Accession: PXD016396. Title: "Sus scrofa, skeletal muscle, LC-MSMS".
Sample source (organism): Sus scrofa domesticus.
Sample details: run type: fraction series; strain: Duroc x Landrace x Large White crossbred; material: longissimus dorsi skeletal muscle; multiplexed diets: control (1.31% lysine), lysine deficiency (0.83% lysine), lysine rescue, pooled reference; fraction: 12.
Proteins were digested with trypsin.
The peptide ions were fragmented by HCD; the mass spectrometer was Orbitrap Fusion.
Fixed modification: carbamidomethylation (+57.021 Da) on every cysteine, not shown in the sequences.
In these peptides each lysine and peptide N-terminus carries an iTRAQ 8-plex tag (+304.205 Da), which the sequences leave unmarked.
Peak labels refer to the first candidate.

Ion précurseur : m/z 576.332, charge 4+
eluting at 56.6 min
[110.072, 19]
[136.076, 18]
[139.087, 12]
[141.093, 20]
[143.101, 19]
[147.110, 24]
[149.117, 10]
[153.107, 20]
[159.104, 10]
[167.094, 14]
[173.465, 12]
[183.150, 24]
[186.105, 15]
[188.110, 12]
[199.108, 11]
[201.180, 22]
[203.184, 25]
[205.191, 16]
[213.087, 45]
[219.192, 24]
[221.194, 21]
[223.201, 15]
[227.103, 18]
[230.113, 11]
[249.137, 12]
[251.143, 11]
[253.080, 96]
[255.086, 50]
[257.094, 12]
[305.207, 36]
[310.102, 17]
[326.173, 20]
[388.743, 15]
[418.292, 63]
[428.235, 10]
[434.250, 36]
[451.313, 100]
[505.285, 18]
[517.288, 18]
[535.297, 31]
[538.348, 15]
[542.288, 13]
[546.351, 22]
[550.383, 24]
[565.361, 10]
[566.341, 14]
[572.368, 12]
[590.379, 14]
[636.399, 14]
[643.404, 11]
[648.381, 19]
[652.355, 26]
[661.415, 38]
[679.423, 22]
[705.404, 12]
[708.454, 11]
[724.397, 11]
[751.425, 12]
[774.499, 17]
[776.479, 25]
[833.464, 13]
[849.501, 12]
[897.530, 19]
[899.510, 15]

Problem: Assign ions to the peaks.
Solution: 451.313 = y1 +K; 550.383 = y2 +V; 679.423 = y3 +E; 776.479 = y4 +P; 388.743 = y4++; 434.250 = b1 +E; 535.297 = b2 +T; 648.381 = b3 +I; 705.404 = b4 +G; 833.464 = b5 +Q; 661.415 = y3-H2O; 517.288 = b2-H2O

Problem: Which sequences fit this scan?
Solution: ETIGQGTPIPDLPEVK, very strong, 99%

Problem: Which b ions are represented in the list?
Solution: b1, b2, b3, b4 and b5.

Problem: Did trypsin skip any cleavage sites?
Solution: No.

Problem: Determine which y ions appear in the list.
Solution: y1, y2, y3 and y4.